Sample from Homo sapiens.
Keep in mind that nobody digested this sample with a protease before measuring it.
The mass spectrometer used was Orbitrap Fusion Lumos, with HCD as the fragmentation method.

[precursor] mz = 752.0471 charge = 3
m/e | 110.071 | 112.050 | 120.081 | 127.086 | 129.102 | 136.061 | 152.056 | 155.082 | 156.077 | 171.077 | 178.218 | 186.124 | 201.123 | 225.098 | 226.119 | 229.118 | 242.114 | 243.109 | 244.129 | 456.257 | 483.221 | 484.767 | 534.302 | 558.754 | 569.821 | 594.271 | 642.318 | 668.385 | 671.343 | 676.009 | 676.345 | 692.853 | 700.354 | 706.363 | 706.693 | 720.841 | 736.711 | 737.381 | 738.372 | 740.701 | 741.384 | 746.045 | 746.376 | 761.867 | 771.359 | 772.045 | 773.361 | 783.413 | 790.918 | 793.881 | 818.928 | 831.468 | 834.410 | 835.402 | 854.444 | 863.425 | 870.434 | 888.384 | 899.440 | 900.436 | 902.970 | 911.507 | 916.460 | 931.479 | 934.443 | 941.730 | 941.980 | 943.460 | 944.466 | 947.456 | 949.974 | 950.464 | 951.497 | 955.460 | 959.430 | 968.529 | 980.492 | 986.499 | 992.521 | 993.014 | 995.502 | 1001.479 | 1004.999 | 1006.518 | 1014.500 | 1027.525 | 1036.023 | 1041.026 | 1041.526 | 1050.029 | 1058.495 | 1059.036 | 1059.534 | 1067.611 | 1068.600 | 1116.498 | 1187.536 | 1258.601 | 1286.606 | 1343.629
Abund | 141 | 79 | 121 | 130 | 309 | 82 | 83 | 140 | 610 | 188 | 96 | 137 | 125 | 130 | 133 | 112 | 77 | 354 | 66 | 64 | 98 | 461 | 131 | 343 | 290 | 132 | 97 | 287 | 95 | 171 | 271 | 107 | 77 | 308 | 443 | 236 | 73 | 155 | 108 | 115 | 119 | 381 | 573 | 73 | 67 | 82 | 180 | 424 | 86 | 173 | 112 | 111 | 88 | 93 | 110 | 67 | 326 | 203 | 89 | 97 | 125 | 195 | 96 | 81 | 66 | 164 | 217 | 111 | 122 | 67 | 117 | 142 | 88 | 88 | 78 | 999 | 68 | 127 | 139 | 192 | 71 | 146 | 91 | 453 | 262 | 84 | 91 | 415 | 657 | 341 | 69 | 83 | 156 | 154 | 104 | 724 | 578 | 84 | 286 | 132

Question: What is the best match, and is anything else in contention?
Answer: {"VEGAREVEMDAVGKDGRVISH": 0.99}

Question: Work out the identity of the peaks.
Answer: y1 = 156.077, y2 = 243.109, y6 = 668.385, y7 = 783.413, y8 = 911.507, y8^2+ = 456.257, y9 = 968.529, y9^2+ = 484.767, y10^2+ = 534.302, y11^2+ = 569.821, y13^2+ = 692.853, y19^3+ = 676.009, b2 = 229.118, b6 = 642.318, b7 = 741.384, b8 = 870.434, b9 = 1001.479, b10 = 1116.498, b10^2+ = 558.754, b11 = 1187.536, b11^2+ = 594.271, b12 = 1286.606, b13 = 1343.629, b15^2+ = 793.881, b17^2+ = 900.436, b18^2+ = 949.974, b19^2+ = 1006.518, b20^2+ = 1050.029, y2-H2O = 225.098, y9-NH3 = 951.497, y19-NH3^2+ = 1004.999, b20-H2O^2+ = 1041.026, b20-NH3^2+ = 1041.526, a2 = 201.123, precursor-H2O^3+ = 746.045, precursor-NH3^3+ = 746.376, internal GK = 186.124, internal KD = 244.129, imm. H = 110.071, y19^3+ isotope = 676.345